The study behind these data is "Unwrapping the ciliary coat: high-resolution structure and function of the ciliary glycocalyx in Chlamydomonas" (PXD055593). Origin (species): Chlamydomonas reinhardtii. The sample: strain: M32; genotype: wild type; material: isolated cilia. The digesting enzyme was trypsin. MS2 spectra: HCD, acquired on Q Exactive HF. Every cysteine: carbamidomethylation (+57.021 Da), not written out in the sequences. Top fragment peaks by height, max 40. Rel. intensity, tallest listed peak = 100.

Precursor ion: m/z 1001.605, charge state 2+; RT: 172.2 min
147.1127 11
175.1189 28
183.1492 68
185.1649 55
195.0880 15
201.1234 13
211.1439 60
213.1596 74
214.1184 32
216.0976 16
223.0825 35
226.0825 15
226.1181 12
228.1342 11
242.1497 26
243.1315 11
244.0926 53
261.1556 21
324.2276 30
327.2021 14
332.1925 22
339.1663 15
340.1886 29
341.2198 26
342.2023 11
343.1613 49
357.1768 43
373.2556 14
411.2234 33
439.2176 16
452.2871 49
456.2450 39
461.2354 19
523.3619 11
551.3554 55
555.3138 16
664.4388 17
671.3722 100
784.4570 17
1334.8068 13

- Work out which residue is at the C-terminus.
  K, that is, lysine.

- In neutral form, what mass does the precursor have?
  Take the m/z, subtract 1.00728, multiply what remains by 2, and you get 2001.195 Da.

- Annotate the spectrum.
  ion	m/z
y1	147.1127
y2	261.1556
y3	332.1925
y4	461.2354
y6	671.3722
y7	784.4570
y12	1334.8068
b2	213.1596
b5	555.3138
a2	185.1649
internal LPI	324.2276
internal LVN	327.2021
internal NEL-H2O	339.1663
internal ELP	340.1886
internal LQV	341.2198
internal VNE	343.1613
internal NEL	357.1768
internal PIEA	411.2234
internal PILQ	452.2871
internal LVNE	456.2450
internal PILQV	551.3554
internal PILQVI	664.4388

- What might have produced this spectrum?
  VLVNELPILQVIPIEANK, high, 99%